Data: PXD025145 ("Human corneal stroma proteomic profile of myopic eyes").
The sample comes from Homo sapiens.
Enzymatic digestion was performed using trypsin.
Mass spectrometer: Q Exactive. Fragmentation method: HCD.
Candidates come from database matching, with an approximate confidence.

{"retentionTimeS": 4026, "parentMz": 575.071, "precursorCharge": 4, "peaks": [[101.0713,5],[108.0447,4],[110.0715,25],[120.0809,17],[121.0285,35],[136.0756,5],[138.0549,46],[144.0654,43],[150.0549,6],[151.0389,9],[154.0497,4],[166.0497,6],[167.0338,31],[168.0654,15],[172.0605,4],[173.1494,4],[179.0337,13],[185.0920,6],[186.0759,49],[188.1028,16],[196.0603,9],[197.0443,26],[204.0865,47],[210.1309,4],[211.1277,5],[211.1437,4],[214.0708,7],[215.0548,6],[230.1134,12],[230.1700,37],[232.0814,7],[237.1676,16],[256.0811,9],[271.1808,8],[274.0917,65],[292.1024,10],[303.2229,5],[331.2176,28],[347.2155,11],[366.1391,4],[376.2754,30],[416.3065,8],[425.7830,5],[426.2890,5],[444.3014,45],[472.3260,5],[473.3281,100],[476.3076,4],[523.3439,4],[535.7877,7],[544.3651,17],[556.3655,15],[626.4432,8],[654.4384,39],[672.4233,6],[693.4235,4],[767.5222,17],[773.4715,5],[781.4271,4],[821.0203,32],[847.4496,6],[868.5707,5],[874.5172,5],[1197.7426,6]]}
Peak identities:
- y1, 376.2754
- y2, 473.3281
- y2^2, 237.1676
- y3, 544.3651
- y4, 672.4233
- y5, 773.4715
- y6, 874.5172
- y9, 1197.7426
- b1, 331.2176
- b2, 444.3014
- b4, 654.4384
- b5, 767.5222
- b6, 868.5707
- b2-18, 426.2890
- b3-18, 523.3439
- a1, 303.2229
- a2, 416.3065
- a4, 626.4432
- oxonium HexNAc fragment, 138.0549
- oxonium HexNAc fragment, 144.0654
- oxonium HexNAc-2H2O, 168.0654
- oxonium HexNAc-H2O, 186.0759
- oxonium HexNAc, 204.0865
- oxonium NeuAc-H2O, 274.0917
- oxonium NeuAc, 292.1024
- oxonium HexHexNAc, 366.1391
- Y0^2, 821.0203
- internal LP, 211.1437
- internal TQ, 230.1134
- Q immonium, 101.0713
- cleaved tag, 230.1700
Best hit: (tmt)-TLPILTTQAPK(tmt) with O-linked sugar of composition HexNAc1Hex1NeuAc1 (+656.228 Da) (unlocalised) (90%)